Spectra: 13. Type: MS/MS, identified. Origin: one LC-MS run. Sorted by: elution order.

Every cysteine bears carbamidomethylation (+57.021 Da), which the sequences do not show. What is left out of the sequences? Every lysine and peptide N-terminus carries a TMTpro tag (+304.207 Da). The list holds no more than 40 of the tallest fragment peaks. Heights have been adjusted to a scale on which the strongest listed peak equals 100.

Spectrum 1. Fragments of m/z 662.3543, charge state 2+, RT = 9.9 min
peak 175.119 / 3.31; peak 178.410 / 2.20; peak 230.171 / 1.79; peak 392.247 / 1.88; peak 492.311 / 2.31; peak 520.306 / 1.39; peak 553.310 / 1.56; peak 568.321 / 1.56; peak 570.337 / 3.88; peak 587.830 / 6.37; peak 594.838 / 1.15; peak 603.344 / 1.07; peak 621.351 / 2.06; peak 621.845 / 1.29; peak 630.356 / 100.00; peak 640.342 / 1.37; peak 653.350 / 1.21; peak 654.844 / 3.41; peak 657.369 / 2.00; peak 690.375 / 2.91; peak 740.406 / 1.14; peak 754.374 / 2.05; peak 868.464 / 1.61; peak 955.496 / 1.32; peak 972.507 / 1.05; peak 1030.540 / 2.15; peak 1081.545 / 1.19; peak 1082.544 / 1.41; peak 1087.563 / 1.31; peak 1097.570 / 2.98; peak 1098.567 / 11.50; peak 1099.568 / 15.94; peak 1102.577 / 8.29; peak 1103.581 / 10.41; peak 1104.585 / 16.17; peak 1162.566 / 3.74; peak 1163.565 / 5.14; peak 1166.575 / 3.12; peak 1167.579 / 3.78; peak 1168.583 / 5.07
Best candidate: SQM[Oxidation]SPQGLR
Confidence in the match: very likely
Explained intensity: 53%
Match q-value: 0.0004
Protein match: Integrin beta-4 (ITGB4, P16144)
Position in protein: 99-107
Taxon: Homo sapiens
Labelled peaks: 175.119 y1; 392.247 b1; 492.311 a2; 520.306 b2; 553.310 y5-NH3; 570.337 y5; 603.344 b3-CH4SO; 630.356 prec-CH4SO^2; 640.342 y6-NH3; 653.350 prec-H2O^2; 657.369 y6; 690.375 b4-CH4SO; 740.406 y7-CH4SO; 754.374 b4; 868.464 y8-CH4SO; 972.507 b7-CH4SO

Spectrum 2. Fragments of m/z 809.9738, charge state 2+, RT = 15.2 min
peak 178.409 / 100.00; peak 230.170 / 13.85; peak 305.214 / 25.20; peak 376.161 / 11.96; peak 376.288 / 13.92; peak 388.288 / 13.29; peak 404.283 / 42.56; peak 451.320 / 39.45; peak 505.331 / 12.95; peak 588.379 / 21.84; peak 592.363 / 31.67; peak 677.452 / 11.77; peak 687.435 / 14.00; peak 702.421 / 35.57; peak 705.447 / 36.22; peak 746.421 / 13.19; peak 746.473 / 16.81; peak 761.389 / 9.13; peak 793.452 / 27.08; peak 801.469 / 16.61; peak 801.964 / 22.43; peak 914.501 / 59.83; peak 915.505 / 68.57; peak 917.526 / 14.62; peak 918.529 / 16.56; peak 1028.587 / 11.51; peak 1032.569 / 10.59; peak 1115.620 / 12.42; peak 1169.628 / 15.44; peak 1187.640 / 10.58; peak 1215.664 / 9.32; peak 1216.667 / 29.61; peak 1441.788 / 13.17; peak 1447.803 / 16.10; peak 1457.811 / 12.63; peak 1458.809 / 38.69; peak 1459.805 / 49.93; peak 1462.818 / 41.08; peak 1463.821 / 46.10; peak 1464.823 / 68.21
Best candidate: VTSLPDNHK
Confidence in the match: near certain
Explained intensity: 42%
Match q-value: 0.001
Protein match: m-AAA protease-interacting protein 1, mitochondrial (MAIP1, Q8WWC4)
Position in protein: 183-191
Taxon: Homo sapiens
Labelled peaks: 305.214 cleaved tag; 376.288 a1; 404.283 b1; 451.320 y1; 505.331 b2; 588.379 y2; 592.363 b3; 677.452 a4; 687.435 b4-H2O; 702.421 y3; 705.447 b4; 914.501 y5; 915.505 y5 isotope; 917.526 b6; 918.529 b6 isotope; 1215.664 y8

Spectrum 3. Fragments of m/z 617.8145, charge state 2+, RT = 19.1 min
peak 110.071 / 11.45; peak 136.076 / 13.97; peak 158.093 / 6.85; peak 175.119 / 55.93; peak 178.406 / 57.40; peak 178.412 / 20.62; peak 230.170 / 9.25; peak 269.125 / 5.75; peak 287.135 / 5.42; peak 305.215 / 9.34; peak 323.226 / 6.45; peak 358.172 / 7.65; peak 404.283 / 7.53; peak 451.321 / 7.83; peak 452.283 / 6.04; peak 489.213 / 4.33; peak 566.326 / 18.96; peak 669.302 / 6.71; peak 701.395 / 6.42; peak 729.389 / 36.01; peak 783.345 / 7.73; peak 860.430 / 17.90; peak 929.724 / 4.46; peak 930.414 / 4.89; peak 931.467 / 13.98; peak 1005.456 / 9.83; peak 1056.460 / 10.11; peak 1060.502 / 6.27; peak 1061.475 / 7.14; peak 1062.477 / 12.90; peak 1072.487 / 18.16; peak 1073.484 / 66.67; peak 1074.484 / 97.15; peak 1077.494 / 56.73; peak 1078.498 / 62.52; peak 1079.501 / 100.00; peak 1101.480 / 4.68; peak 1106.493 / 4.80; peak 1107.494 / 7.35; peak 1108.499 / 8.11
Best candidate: FNYMAER
Confidence in the match: near certain
Explained intensity: 27%
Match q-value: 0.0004
Protein match: SH2/SH3 adapter protein NCK1 (NCK1, P16333)
Position in protein: 115-121
Taxon: Homo sapiens
Labelled peaks: 136.076 immonium Y; 158.093 y1-NH3; 175.119 y1; 287.135 y2-NH3; 305.215 cleaved tag; 358.172 y3-NH3; 452.283 b1; 489.213 y4-NH3; 566.326 b2; 669.302 y5; 701.395 a3; 729.389 b3; 783.345 y6; 860.430 b4; 931.467 b5; 1060.502 b6

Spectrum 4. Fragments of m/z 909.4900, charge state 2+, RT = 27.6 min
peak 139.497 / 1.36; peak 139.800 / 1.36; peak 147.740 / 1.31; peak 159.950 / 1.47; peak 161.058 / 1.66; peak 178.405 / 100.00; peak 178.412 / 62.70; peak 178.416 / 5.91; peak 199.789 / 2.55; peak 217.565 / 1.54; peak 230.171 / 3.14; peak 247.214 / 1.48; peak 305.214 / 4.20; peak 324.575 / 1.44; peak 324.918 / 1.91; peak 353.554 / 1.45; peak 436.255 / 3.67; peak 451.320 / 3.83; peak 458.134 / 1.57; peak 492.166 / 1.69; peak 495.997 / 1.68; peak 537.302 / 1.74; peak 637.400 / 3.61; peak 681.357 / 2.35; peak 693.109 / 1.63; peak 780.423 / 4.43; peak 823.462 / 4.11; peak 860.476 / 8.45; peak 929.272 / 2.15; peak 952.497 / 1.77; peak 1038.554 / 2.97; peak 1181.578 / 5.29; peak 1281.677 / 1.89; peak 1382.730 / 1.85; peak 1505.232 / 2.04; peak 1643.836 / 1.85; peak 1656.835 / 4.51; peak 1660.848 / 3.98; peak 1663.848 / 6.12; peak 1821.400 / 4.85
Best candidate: MTSGVSQGEWK
Confidence in the match: very likely
Explained intensity: 15%
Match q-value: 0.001
Protein match: Trinucleotide repeat-containing gene 6B protein (TNRC6B, Q9UPQ9)
Position in protein: 502-512
Taxon: Homo sapiens
Labelled peaks: 305.214 cleaved tag; 436.255 b1; 451.320 y1; 537.302 b2; 637.400 y2; 681.357 b4; 780.423 b5; 823.462 y4; 1038.554 y6; 1181.578 b9; 1281.677 y9; 1382.730 y10

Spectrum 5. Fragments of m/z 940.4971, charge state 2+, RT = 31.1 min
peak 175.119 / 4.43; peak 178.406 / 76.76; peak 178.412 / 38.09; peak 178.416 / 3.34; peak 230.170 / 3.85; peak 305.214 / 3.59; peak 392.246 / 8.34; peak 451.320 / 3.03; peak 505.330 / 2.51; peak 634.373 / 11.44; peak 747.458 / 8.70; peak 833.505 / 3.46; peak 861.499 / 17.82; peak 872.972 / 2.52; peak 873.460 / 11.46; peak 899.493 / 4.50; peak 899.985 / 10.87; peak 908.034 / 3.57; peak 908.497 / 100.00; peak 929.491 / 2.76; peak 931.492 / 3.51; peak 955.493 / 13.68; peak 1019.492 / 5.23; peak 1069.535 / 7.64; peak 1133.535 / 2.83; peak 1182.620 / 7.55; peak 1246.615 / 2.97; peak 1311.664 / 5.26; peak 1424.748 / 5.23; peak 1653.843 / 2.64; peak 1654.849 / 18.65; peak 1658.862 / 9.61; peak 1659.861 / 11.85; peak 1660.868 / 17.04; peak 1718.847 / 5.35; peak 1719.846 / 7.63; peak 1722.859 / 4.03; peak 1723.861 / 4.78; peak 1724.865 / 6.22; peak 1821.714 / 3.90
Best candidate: SLELNPNNSTAM[Oxidation]LR
Confidence in the match: very likely
Explained intensity: 46%
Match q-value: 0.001
Protein match: Protein SGT1 homolog (SUGT1, Q9Y2Z0)
Position in protein: 71-84
Taxon: Homo sapiens
Labelled peaks: 175.119 y1; 305.214 cleaved tag; 392.246 b1; 505.330 b2; 634.373 b3; 747.458 b4; 833.505 a5; 861.499 b5; 908.497 prec-CH4SO^2; 931.492 prec-H2O^2; 955.493 y9-CH4SO; 1019.492 y9; 1069.535 y10-CH4SO; 1133.535 y10; 1182.620 y11-CH4SO; 1246.615 y11; 1311.664 y12-CH4SO; 1424.748 y13-CH4SO

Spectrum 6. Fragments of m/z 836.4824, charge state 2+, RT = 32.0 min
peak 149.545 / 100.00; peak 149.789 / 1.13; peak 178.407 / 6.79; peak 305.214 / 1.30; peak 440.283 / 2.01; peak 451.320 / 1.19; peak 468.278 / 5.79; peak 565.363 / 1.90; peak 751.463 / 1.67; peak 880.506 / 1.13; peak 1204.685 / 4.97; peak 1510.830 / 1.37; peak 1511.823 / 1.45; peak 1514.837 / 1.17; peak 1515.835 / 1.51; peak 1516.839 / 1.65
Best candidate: YPNLESVNK
Confidence in the match: very likely
Explained intensity: 15%
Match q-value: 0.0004
Protein match: Erbin (ERBIN, Q96RT1)
Position in protein: 813-821
Taxon: Homo sapiens
Labelled peaks: 305.214 cleaved tag; 440.283 a1; 451.320 y1; 468.278 b1; 565.363 y2; 751.463 y4; 880.506 y5; 1204.685 y8

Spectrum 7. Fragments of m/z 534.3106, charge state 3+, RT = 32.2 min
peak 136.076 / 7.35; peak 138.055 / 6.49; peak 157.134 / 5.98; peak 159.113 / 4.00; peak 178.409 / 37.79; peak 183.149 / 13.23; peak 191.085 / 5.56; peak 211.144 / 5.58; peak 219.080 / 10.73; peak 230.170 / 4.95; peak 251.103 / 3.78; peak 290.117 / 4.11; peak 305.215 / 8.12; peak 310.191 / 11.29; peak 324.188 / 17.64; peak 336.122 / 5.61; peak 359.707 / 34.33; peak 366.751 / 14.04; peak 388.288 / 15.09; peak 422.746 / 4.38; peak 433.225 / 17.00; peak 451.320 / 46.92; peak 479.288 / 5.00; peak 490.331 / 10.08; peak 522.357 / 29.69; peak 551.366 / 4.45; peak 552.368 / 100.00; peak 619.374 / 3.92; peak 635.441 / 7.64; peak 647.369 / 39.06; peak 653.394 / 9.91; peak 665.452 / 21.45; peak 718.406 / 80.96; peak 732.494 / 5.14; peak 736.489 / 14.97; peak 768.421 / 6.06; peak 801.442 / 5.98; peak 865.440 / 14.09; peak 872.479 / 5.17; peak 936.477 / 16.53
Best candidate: NDIAM[Oxidation]AITK
Confidence in the match: near certain
Explained intensity: 57%
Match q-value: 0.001
Protein match: Nuclear transcription factor Y subunit gamma (NFYC, Q13952)
Position in protein: 99-107
Taxon: Homo sapiens
Labelled peaks: 191.085 int AM[Oxidation]-CO; 219.080 int AM[Oxidation]; 290.117 int AM[Oxidation]A; 305.215 cleaved tag; 451.320 y1; 552.368 y2; 619.374 a3; 647.369 b3; 665.452 y3; 718.406 b4; 736.489 y4; 801.442 b5-CH4SO; 865.440 b5; 872.479 b6-CH4SO; 936.477 b6

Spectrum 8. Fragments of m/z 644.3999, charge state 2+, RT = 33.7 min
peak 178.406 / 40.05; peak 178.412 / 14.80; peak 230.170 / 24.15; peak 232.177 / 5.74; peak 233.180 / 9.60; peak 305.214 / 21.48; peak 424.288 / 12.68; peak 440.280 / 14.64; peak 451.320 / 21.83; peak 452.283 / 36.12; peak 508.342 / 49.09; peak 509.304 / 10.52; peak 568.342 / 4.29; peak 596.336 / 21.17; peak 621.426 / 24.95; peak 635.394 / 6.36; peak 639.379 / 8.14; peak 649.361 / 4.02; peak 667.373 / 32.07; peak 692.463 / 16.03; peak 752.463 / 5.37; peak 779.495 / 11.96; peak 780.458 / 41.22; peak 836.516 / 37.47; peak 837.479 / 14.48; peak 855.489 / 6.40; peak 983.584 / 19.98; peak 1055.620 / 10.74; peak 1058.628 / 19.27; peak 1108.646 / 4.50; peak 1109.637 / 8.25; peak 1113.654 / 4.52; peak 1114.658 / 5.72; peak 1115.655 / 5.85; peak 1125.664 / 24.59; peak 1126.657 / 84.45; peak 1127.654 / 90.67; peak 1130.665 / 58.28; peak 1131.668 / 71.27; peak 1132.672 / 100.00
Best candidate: FGSALGK
Confidence in the match: near certain
Explained intensity: 38%
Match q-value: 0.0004
Protein match: Splicing factor ESS-2 homolog (ESS2, Q96DF8)
Position in protein: 87-93
Taxon: Homo sapiens
Labelled peaks: 305.214 cleaved tag; 424.288 a1; 451.320 y1; 452.283 b1; 508.342 y2; 509.304 b2; 568.342 a3; 596.336 b3; 621.426 y3; 635.394 prec-H2O^2; 639.379 a4; 649.361 b4-H2O; 667.373 b4; 692.463 y4; 752.463 a5; 779.495 y5; 780.458 b5; 836.516 y6; 837.479 b6

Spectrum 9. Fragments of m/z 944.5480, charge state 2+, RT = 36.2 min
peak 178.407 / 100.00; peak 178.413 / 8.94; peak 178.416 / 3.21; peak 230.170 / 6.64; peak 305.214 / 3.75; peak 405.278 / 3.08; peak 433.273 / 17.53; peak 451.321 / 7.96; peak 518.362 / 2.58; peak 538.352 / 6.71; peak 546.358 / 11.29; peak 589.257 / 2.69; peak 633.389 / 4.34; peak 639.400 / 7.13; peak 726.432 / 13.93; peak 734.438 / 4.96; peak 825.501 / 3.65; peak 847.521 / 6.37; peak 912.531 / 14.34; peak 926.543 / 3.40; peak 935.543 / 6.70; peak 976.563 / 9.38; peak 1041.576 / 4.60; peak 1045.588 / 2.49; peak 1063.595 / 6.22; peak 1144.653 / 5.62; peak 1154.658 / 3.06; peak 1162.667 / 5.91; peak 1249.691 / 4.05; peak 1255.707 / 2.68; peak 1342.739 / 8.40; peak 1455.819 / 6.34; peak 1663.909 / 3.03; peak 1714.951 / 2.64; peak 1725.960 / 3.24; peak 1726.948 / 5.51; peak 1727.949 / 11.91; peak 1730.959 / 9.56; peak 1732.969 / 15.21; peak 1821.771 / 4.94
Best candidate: QISTLESVSTSK
Confidence in the match: near certain
Explained intensity: 49%
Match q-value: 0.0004
Protein match: E3 UFM1-protein ligase 1 (UFL1, O94874)
Position in protein: 403-414
Taxon: Homo sapiens
Labelled peaks: 305.214 cleaved tag; 405.278 a1; 433.273 b1; 451.321 y1; 518.362 a2; 538.352 y2; 546.358 b2; 633.389 b3; 639.400 y3; 726.432 y4; 734.438 b4; 825.501 y5; 847.521 b5; 912.531 y6; 935.543 prec-H2O^2; 976.563 b6; 1041.576 y7; 1045.588 b7-H2O; 1063.595 b7; 1144.653 b8-H2O; 1154.658 y8; 1162.667 b8; 1249.691 b9; 1255.707 y9; 1342.739 y10; 1455.819 y11

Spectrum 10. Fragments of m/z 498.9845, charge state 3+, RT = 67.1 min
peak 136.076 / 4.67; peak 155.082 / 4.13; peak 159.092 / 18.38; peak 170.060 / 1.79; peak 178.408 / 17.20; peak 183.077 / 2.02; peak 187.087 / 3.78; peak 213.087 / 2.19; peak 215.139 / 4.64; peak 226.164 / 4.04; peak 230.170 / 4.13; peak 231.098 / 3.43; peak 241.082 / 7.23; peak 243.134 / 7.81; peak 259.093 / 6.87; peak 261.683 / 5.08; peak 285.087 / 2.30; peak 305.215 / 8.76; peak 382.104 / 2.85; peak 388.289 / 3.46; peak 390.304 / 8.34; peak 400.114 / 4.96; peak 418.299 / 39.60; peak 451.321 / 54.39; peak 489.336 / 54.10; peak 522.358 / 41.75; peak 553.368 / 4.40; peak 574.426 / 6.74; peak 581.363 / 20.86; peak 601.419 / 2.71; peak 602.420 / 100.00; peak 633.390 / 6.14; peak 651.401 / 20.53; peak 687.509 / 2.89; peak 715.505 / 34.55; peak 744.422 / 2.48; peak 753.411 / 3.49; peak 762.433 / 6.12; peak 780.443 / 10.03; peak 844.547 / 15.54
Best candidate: IALLEEAK
Confidence in the match: very likely
Other possibilities: LALLEEAK [long shot]
These differ only by I and L, which have the same mass.
Explained intensity: 81%
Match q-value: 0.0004
Labelled peaks, taking the likeliest candidate: 215.139 int LE-CO; 226.164 y1^2; 231.098 int EE-CO; 241.082 int EE-H2O; 243.134 int LE; 259.093 int EE; 261.683 y2^2; 305.215 cleaved tag; 390.304 a1; 418.299 b1; 451.321 y1; 489.336 b2; 522.358 y2; 574.426 a3; 602.420 b3; 633.390 y3-H2O; 651.401 y3; 687.509 a4; 715.505 b4; 762.433 y4-H2O; 780.443 y4; 844.547 b5

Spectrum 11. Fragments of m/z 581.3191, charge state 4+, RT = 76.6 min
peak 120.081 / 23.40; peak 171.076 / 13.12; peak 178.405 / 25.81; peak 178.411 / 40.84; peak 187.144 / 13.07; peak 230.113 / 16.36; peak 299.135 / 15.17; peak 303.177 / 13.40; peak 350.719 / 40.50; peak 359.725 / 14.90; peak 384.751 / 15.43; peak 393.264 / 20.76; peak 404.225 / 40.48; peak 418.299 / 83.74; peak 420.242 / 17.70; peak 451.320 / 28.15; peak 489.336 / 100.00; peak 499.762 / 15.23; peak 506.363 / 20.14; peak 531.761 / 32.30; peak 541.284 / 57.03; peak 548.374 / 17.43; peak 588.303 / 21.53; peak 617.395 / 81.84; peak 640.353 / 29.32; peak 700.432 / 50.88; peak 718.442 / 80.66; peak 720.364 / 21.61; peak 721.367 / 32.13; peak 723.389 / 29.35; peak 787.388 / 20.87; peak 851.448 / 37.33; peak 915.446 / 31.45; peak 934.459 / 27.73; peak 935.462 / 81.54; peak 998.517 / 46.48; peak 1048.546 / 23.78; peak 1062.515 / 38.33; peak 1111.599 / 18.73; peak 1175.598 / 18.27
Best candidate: LAQTLSTQLFQM[Oxidation]VHTQR
Confidence in the match: near certain
Explained intensity: 65%
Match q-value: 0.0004
Protein match: Arfaptin-1 (ARFIP1, P53367)
Position in protein: 178-194
Taxon: Homo sapiens
Labelled peaks: 120.081 immonium F; 230.113 int QT; 303.177 y2; 404.225 y3; 418.299 b1; 489.336 b2; 499.762 y8-CH4SO^2; 531.761 y8^2; 541.284 y4; 588.303 y9^2; 617.395 b3; 640.353 y5; 700.432 b4-H2O; 718.442 b4; 723.389 y6-CH4SO; 787.388 y6; 851.448 y7-CH4SO; 915.446 y7; 998.517 y8-CH4SO; 1062.515 y8; 1111.599 y9-CH4SO; 1175.598 y9

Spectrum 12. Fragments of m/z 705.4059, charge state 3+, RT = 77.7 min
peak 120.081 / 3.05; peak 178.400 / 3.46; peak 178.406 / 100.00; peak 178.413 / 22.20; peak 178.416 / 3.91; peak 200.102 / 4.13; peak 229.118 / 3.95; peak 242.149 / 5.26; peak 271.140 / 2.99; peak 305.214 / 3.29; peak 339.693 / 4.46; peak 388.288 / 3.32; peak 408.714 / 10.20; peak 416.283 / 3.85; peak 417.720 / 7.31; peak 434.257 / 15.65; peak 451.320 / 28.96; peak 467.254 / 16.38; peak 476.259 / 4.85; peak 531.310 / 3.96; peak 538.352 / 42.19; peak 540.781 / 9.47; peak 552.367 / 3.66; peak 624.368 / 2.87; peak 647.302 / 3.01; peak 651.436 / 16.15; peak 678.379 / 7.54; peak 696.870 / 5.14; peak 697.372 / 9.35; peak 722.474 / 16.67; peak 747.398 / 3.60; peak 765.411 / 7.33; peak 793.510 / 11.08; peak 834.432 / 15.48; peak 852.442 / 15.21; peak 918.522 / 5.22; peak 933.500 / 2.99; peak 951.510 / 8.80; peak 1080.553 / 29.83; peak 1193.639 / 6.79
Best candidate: AVEDDVFIPLYPK
Confidence in the match: very likely
Other possibilities: PEFLQGWQTAVTK as its M+1 isotope [long shot]
More than one sequence is compatible with the scan.
Explained intensity: 15%
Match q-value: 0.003
Protein match: Intron Large complex component GCFC2 (GCFC2, P16383)
Position in protein: 617-629
Taxon: Homo sapiens
Labelled peaks, taking the likeliest candidate: 120.081 immonium F; 305.214 cleaved tag; 451.320 y1; 1080.553 b7; 1193.639 b8

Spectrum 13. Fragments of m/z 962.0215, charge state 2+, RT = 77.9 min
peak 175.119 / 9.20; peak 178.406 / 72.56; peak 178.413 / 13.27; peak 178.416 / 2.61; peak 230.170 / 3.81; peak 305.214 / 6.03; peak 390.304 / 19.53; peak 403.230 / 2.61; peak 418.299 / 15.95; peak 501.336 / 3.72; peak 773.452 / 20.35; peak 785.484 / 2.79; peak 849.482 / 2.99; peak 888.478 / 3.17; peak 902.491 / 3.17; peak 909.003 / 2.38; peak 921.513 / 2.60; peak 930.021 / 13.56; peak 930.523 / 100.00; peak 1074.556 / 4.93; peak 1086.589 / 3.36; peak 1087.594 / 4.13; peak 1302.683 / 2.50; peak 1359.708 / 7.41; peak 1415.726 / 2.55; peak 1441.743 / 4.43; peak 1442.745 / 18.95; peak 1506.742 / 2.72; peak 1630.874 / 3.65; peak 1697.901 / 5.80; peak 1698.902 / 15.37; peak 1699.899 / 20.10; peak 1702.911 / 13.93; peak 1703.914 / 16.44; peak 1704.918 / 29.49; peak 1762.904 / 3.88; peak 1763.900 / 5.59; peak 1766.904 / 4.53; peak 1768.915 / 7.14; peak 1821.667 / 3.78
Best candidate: IM[Oxidation]GNIWDASLVVER
Confidence in the match: very likely
Explained intensity: 24%
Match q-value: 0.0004
Protein match: Nuclear pore complex protein Nup155 (NUP155, O75694)
Position in protein: 673-686
Taxon: Homo sapiens
Labelled peaks: 175.119 y1; 305.214 cleaved tag; 390.304 a1; 403.230 y3; 418.299 b1; 501.336 b2-CH4SO; 773.452 y7; 785.484 b5-CH4SO; 849.482 b5; 888.478 y8; 930.021 prec-CH4SO^2; 1074.556 y9; 1086.589 b7-CH4SO; 1087.594 b7-CH4SO isotope; 1441.743 y13-CH4SO

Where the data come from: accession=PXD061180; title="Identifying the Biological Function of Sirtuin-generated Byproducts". The sample is from Homo sapiens. The peptides result from digestion with trypsin. Acquisition: HCD on Orbitrap Fusion Lumos.